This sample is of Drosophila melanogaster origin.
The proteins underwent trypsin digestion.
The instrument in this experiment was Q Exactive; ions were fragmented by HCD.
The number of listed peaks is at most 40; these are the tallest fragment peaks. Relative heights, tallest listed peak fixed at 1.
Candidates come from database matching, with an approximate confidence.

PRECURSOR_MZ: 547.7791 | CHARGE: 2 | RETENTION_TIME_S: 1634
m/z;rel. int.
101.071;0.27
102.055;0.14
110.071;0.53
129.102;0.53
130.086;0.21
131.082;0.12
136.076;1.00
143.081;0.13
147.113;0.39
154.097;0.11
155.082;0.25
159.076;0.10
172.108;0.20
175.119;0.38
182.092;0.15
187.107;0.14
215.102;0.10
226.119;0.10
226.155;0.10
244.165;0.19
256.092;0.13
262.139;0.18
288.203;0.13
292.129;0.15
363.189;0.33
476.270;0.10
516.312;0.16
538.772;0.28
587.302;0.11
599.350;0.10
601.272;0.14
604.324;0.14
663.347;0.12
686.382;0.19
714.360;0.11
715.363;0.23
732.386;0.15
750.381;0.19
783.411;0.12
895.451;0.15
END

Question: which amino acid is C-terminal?
Residue: lysine (K).

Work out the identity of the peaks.
147.113 y1 | 262.139 y2 | 363.189 y3 | 476.270 y4 | 604.324 y5 | 732.386 y6 | 895.451 y7 | 129.102 y1-18 | 130.086 y1-17 | 587.302 y5-17 | 715.363 y6-17 | 182.092 b2-18 | 601.272 b5-18 | 714.360 b6-18 | 101.071 a1 | 172.108 a2 | 538.772 precursor-18^2+ | 292.129 int YQ | 136.076 Imm-Y

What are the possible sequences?
  QAYQQITDK (0.99)

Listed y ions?
y1, y2, y3, y4, y5, y6 and y7.

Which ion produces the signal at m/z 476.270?
Peak at m/z 476.270, assigned y4: the last 4 residues (ITDK), charge 1+.

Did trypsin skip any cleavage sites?
Count: 0.

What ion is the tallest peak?
The identity of the m/z 136.076 peak is Imm-Y: the immonium ion of tyrosine.